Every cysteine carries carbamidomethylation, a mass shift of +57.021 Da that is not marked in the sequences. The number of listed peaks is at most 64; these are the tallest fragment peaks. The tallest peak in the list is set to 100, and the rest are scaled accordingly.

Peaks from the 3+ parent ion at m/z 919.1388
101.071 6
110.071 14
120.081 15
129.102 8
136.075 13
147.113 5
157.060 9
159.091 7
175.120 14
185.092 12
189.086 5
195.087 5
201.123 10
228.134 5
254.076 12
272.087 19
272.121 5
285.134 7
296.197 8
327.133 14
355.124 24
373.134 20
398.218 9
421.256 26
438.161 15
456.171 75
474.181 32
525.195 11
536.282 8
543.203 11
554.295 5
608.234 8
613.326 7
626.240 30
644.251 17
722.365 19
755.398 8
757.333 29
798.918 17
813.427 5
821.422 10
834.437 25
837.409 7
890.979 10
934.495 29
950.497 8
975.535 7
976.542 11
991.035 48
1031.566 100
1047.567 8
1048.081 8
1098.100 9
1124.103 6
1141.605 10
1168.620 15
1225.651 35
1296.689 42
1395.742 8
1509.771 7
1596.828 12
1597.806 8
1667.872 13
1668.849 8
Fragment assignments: y1 = 175.120 | y3 = 421.256 | y4 = 536.282 | y5 = 722.365 | y6 = 821.422 | y8 = 1031.566 | y9 = 1168.620 | y10 = 1225.651 | y10^2 = 613.326 | y11 = 1296.689 | y12 = 1395.742 | y13 = 1509.771 | y13^2 = 755.398 | y14 = 1596.828 | y14^2 = 798.918 | y15 = 1667.872 | y15^2 = 834.437 | y16^2 = 890.979 | y17^2 = 934.495 | y18^2 = 991.035 | y19^2 = 1047.567 | y20^2 = 1098.100 | y21^2 = 1141.605 | b1 = 157.060 | b2 = 272.087 | b3 = 373.134 | b4 = 474.181 | b2-18 = 254.076 | b3-18 = 355.124 | b4-18 = 456.171 | b5-18 = 543.203 | b6-18 = 644.251 | b7-18 = 757.333 | internal-TS = 189.086 | internal-GH = 195.087 | internal-IS = 201.123 | internal-VAG = 228.134 | Q immonium = 101.071 | H immonium = 110.071 | F immonium = 120.081 | W immonium = 159.091
Call: [+27.9949]-QDTTSTIISIASNVAGHPLVWDFVR (prob. 0.90)
Elemental formula: C123H191N33O39
Calculated mass: 2754.3977 Da
Error: -1.1 ppm
Explained intensity: 78%
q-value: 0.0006
From protein: Aminopeptidase N (Anpep, P97449)
Residues: 856-880
Neutral mass: 2754.395 Da

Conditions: The biological material was derived from Mus musculus. Sample details: genotype: wild type; material: kidney; extract: integral membrane fraction (carbonate-extracted); time: adult. The digest was prepared with trypsin.